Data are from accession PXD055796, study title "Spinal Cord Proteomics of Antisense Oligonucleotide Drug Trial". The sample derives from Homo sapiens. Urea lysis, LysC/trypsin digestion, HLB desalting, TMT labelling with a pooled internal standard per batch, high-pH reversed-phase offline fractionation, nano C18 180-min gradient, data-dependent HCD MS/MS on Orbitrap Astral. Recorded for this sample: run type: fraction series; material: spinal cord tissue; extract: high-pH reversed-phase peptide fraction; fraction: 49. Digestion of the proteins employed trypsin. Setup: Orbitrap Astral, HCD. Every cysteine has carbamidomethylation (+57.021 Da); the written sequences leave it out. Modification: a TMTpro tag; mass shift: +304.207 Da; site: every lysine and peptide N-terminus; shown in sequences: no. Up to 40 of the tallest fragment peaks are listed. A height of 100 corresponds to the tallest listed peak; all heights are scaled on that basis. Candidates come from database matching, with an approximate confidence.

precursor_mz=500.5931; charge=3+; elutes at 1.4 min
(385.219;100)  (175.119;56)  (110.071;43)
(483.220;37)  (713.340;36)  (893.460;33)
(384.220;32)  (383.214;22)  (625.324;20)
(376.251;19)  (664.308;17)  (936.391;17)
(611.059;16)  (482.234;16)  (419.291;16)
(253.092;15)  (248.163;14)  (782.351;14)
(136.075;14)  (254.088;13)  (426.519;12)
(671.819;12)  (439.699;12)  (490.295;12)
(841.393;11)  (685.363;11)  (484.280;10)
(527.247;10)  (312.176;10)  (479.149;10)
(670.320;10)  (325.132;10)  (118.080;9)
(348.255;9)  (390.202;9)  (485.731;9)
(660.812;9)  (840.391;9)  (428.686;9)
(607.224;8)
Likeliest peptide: PQEQYTHHR (99%)
Chemical formula: C59[13C]7H99N19[15N]2O19
Theoretical neutral mass: 1498.7602 Da
Error: -1.8 ppm
Matched intensity: 24%
Bonds covered: 5 of 8
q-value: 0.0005
Source protein: Delta-sarcoglycan (SGCD, Q92629)
Position in protein: 2-10
Species: Homo sapiens
Precursor neutral mass: 1498.757 Da
Fragment annotation: 110.071 [Imm-H] | 136.075 [Imm-Y] | 175.119 [y1] | 312.176 [y2] | 485.731 [y7 2+] | 713.340 [y5] | 841.393 [y6]